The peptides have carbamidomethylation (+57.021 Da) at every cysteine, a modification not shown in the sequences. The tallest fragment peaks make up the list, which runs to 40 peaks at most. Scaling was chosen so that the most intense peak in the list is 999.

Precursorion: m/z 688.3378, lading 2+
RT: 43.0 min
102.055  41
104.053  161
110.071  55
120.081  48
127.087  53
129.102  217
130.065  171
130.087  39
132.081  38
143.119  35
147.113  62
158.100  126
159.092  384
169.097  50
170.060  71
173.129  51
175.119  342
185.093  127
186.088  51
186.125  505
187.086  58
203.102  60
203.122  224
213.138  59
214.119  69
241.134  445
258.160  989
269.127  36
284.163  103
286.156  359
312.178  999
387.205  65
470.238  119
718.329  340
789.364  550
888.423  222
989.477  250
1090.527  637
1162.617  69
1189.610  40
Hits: {"WVTTVAGSFDHR": "90%"}
Formula: C62H90N18O18
Monoisotopic mass: 1374.6680 Da
Precursor error: -5.1 ppm
Share of listed intensity explained: 67%
Cleavages seen: 8 of 11
Neutral mass: 1374.661 Da
Order not shown by the fragments: G7-D10
Matched peaks: 312.178 y2 | 258.160 a2 | 1090.527 y10 | 789.364 y7 | 159.092 immonium W | 286.156 b2 | 175.119 y1 | 718.329 y6 | 989.477 y9 | 888.423 y8 | 185.093 internal TT-H2O | 470.238 b4-H2O | 387.205 b3 | 203.102 internal TT | 110.071 immonium H | 120.081 immonium F | 1189.610 y11

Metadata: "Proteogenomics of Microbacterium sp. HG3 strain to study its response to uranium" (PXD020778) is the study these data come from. Species: Microbacterium sp. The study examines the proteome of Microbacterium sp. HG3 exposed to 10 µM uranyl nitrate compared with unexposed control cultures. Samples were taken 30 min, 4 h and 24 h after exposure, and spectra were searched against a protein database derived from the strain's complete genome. Digestion protease: trypsin. Data were collected on Q Exactive HF.